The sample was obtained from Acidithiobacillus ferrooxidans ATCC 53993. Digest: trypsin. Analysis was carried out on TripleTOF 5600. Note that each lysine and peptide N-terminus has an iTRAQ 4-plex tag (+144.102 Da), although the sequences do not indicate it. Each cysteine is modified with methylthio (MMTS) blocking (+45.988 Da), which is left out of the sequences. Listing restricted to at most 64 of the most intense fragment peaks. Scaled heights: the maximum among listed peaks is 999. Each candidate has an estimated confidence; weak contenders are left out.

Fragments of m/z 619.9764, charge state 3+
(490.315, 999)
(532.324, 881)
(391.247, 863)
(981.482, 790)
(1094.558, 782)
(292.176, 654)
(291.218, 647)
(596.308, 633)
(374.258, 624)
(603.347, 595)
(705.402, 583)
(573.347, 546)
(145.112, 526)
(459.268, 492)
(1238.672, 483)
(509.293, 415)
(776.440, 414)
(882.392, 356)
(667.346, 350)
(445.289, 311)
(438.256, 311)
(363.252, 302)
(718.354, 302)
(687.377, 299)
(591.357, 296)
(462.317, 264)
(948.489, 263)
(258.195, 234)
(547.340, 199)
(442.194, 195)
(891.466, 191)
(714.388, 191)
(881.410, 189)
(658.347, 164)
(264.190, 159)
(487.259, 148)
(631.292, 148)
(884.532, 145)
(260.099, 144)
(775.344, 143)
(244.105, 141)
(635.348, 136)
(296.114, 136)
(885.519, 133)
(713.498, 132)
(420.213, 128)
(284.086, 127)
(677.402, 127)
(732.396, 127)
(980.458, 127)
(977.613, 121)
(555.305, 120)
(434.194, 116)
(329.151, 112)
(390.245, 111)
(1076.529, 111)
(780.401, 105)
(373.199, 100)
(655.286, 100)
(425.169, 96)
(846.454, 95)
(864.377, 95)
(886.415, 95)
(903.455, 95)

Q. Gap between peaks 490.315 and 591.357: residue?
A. Delta = 101.042; match: threonine (T) (residue mass 101.048).

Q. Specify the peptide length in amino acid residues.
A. Its length is 15 residues.

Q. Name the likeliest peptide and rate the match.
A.
1. FVVTNADGNEASAM[+15.9949]K (secure)

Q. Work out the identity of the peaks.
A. b3 at 490.315; y4-CH4SO at 532.324; b2 at 391.247; b1 at 292.176; y1 at 291.218; y4 at 596.308; b5 at 705.402; b4-H2O at 573.347; y3 at 509.293; b6 at 776.440; y5 at 667.346; y3-CH4SO at 445.289; y2 at 438.256; a2 at 363.252; b4 at 591.357; a3 at 462.317; b8 at 948.489; b7 at 891.466; y6-CH4SO at 732.396

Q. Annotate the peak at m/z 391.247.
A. mz=391.247; ion=b2; description=the first 2 residues (FV), charge 1+

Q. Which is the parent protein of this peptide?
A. Phosphoketolase (DN052_07850, A0A2W1K3I8), residues 410 to 424 (not unique: other genes encoding it, 1).